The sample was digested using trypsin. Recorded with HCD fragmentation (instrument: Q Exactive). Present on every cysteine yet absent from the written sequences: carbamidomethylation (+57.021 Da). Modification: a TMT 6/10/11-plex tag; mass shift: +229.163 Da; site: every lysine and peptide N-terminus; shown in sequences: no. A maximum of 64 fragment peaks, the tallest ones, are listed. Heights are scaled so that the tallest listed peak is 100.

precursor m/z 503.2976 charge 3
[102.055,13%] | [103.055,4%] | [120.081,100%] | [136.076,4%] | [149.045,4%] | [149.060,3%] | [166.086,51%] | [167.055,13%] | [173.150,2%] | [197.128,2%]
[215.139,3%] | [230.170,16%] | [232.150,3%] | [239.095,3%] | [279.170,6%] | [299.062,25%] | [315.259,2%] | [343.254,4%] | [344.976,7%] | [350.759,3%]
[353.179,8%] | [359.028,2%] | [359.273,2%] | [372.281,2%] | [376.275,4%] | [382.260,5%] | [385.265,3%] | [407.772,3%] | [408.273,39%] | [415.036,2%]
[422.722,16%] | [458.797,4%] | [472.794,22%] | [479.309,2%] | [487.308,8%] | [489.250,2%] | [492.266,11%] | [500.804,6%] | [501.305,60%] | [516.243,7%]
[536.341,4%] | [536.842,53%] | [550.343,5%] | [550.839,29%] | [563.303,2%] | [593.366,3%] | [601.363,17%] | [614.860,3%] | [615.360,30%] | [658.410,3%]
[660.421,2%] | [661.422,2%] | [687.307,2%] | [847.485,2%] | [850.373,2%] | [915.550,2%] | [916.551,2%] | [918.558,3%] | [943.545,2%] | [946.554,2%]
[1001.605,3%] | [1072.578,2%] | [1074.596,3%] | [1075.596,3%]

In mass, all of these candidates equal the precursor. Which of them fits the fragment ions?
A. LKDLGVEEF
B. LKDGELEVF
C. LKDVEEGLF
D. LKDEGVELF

Selected: D, LKDEGVELF. b and y ions that find a matching peak: 4 for A, 6 for B, 6 for C and 10 for D.

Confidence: 0.99
Peak annotations: 166.086 y1+; 279.170 y2+; 343.254 b1+; 350.759 b2++; 408.273 b3++; 472.794 b4++; 1001.605 b5+; 501.305 b5++; 550.839 b6++; 615.360 b7++; 315.259 a1+; 102.055 imm(E); 120.081 imm(F); 230.170 tag ion